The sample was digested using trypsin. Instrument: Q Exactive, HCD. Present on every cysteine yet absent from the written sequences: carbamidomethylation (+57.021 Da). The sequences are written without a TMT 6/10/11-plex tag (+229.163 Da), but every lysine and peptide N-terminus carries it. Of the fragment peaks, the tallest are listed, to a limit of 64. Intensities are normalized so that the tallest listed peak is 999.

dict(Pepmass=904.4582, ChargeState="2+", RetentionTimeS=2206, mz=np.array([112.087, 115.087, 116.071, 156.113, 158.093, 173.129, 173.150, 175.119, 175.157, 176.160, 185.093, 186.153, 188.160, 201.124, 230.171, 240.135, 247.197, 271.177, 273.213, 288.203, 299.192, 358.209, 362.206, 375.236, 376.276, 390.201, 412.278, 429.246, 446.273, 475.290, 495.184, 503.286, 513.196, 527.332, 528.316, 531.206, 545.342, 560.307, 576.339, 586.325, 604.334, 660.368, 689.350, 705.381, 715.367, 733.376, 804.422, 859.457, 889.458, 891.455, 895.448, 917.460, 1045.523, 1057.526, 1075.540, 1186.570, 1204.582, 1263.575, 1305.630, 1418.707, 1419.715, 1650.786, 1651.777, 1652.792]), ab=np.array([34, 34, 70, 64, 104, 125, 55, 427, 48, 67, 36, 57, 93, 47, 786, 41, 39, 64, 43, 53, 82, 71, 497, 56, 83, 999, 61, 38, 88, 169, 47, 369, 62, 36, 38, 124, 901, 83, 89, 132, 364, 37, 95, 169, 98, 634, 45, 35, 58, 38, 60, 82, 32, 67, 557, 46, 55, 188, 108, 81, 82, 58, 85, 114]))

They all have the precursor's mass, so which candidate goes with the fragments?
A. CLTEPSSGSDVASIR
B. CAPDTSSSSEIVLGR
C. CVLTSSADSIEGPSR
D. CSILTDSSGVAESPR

CLTEPSSGSDVASIR, option A. Matched ions (b and y): 18 for A, 3 for B, 3 for C and 4 for D.

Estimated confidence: high
Peak identities: 390.201 (b_1+), 545.342 (y_5+), 230.171 (tag ion), 733.376 (b_4+), 1075.540 (y_11+), 362.206 (a_1+), 175.119 (y_1+), 503.286 (b_2+), 604.334 (b_3+), 1263.575 (b_10+), 705.381 (a_4+), 475.290 (a_2+), 586.325 (b_3-H2O+), 173.129 (internal-SI-CO), 531.206 (internal-PSSGSD), 1305.630 (y_13+), 158.093 (y_1-NH3+), 715.367 (b_4-H2O+), 576.339 (a_3+), 446.273 (y_4+), 1419.715 (y_14+ 13C), 917.460 (b_6+), 1418.707 (y_14+), 358.209 (y_3-NH3+), 1057.526 (y_11-H2O+), 271.177 (y_2-NH3+), 895.448 (precursor-H2O++), 375.236 (y_3+), 1204.582 (y_12+), 288.203 (y_2+), 201.124 (internal-SI), 1186.570 (y_12-H2O+), 804.422 (y_8+), 429.246 (y_4-NH3+), 528.316 (y_5-NH3+), 891.455 (y_9+), 660.368 (y_6+), 527.332 (y_5-H2O+), 185.093 (internal-PS), 112.087 (R-NH3 immonium)